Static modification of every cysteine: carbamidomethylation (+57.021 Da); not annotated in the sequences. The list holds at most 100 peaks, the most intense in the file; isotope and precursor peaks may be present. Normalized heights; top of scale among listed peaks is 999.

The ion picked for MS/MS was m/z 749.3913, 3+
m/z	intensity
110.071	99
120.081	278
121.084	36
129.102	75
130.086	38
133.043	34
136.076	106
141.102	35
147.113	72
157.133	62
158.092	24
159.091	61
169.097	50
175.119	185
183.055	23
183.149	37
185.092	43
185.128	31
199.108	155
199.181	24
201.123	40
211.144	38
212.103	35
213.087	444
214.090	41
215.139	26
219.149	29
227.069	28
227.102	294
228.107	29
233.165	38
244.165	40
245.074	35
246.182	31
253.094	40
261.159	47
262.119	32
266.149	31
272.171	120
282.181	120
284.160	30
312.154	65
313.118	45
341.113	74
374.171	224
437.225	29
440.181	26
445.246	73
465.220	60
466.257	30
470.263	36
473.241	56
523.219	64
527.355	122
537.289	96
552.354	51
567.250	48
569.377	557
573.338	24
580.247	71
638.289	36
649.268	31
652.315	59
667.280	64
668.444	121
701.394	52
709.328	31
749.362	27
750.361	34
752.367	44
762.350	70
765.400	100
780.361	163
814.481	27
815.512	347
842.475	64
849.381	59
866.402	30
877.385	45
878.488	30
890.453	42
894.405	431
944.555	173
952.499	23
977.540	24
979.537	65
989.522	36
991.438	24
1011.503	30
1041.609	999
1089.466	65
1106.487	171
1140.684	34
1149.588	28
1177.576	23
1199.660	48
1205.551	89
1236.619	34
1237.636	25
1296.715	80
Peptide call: GGAAAHDSLNPDVPEFVPLALR - 99%
Calculated monoisotopic mass: 2245.1491 Da; Precursor error: +1.3 ppm; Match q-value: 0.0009; Order not shown by the fragments: G1-H6, P11-D12, P18-L21
Peaks accounted for:
* 110.071 = imm H
* 120.081 = imm F
* 121.084 = imm F isotope
* 157.133 = LA-28 internal
* 158.092 = a3
* 175.119 = y1
* 183.149 = PL-28 internal
* 185.092 = PD-28 internal
* 185.128 = LA internal
* 199.108 = PE-28 internal
* 201.123 = SL internal
* 211.144 = PL internal
* 212.103 = NP internal
* 213.087 = PD internal
* 214.090 = PD internal isotope
* 227.102 = PE internal
* 228.107 = PE internal isotope
* 253.094 = HD internal
* 282.181 = PLA internal
* 312.154 = PDV internal
* 374.171 = PEF internal
* 437.225 = a6
* 465.220 = b6
* 473.241 = VPEF internal
* 552.354 = y5-17
* 569.377 = y5
* 580.247 = b7
* 649.268 = b8-18
* 667.280 = b8
* 668.444 = y6
* 752.367 = a9
* 762.350 = b9-18
* 780.361 = b9
* 815.512 = y7
* 877.385 = b10-17
* 894.405 = b10
* 944.555 = y8
* 1041.609 = y9
* 1089.466 = b12-17
* 1106.487 = b12
* 1140.684 = y10
* 1205.551 = b13

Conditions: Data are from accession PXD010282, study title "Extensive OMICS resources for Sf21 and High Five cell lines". Species listed for the study: Spodoptera frugiperda and Trichoplusia ni. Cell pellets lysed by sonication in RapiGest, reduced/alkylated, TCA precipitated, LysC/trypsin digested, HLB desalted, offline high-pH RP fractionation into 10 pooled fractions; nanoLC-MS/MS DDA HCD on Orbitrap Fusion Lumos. Recorded for this sample: strain: Sf21; material: cells; extract: tryptic peptides, high pH reversed-phase prefractionated; method: MaxQuant Andromeda peak list, HCD FTMS. The proteins underwent trypsin digestion. Fragment m/z values are singly charged equivalents where a charge could be assigned, and as recorded otherwise.